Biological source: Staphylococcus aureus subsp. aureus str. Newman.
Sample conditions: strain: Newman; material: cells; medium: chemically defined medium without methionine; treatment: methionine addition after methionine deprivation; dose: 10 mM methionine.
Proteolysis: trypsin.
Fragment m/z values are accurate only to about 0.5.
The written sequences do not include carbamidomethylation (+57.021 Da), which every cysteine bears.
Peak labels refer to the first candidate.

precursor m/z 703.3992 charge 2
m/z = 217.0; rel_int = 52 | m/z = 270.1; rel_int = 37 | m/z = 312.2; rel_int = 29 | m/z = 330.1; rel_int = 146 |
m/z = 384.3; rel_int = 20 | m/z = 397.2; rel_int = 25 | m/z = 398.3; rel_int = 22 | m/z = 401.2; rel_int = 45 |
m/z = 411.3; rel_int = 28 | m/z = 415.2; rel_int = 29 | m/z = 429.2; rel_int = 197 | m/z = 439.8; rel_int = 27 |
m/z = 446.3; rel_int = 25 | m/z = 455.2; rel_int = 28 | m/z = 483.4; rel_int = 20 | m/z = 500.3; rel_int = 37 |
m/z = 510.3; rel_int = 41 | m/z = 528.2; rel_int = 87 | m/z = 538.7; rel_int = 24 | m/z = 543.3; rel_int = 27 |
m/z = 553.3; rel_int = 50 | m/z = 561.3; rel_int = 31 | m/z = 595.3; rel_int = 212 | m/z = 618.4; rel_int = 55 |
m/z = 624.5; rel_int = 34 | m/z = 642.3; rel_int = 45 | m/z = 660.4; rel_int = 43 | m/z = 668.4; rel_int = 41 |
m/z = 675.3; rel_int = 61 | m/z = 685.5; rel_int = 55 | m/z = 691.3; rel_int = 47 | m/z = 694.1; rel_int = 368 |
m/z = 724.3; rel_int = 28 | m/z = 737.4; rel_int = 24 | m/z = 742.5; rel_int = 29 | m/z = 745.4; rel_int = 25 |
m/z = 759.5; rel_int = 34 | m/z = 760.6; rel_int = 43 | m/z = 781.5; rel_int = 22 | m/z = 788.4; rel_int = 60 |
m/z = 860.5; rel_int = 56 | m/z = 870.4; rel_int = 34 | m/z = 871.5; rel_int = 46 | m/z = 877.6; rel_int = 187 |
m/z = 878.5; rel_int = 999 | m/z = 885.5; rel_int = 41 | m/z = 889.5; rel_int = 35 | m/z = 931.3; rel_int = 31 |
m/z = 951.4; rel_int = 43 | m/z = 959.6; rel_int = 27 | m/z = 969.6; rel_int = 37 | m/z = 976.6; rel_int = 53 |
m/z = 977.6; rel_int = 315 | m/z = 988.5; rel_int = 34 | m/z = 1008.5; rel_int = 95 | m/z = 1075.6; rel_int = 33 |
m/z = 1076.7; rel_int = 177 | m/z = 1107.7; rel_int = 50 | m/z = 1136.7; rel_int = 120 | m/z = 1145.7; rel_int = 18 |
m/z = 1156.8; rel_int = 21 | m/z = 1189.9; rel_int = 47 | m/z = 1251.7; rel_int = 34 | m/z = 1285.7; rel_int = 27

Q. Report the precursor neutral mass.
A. 1404.784 Da. Working: subtract the proton mass 1.00728 from the m/z, then multiply by 2.

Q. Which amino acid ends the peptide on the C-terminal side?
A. Lysine, written K.

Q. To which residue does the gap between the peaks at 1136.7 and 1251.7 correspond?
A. A difference of 115.0 is observed; it matches aspartate (D), residue mass 115.0.

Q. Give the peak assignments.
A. 270.1 = y2 +DK(+8.01), 668.4 = y5 +FK(+8.01)D, 781.5 = y6 +I, 878.5 = y7 +P, 977.6 = y8 +V, 1076.7 = y9 +V, 1189.9 = y10 +I, 595.3 = y10++, 217.0 = b2 +SE, 330.1 = b3 +I, 429.2 = b4 +V, 528.2 = b5 +V, 885.5 = b8 +PIF, 1136.7 = b10 +K(+8.01)D, 1251.7 = b11 +D, 860.5 = y7-H2O, 959.6 = y8-H2O, 312.2 = b3-H2O, 411.3 = b4-H2O, 510.3 = b5-H2O, 401.2 = a4, 500.3 = a5, 694.1 = prec-H2O++

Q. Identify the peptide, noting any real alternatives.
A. SEIVVPIFK(+8.01)DDK(+8.01) (confidence 99%)